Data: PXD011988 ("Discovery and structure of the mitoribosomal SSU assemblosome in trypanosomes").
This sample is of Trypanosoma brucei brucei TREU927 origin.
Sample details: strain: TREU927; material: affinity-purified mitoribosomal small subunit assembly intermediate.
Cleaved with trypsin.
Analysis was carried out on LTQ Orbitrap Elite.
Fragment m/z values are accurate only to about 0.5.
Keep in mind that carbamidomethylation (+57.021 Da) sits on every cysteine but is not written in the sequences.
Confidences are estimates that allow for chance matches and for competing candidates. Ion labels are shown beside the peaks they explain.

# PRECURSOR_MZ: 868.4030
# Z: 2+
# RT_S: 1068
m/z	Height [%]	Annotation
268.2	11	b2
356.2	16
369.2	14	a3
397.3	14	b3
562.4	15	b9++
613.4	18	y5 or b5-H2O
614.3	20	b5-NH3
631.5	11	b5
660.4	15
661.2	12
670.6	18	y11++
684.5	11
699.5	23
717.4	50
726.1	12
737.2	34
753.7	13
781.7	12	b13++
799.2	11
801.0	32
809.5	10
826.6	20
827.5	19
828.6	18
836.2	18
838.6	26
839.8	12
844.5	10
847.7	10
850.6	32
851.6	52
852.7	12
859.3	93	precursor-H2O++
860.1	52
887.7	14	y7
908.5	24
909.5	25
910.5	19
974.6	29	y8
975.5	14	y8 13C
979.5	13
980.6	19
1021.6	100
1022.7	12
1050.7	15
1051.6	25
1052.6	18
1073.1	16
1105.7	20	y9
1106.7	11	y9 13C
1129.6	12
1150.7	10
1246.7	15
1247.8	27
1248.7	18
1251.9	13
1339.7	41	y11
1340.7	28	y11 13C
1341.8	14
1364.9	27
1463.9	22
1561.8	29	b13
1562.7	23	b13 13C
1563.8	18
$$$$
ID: (pyro)-QREPHMSNCPVLER - 0.99
Matched intensity: 31%; Backbone bonds with an ion: 7 of 13; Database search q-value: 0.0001; Protein match: Manganese/iron superoxide dismutase C-terminal domain-containing protein (Tb04.26G5.610, Q585I1); Residues: 51-64; Order not fixed by the main ion series: Q1-R2, P4-H5, N8-C9, P10-E13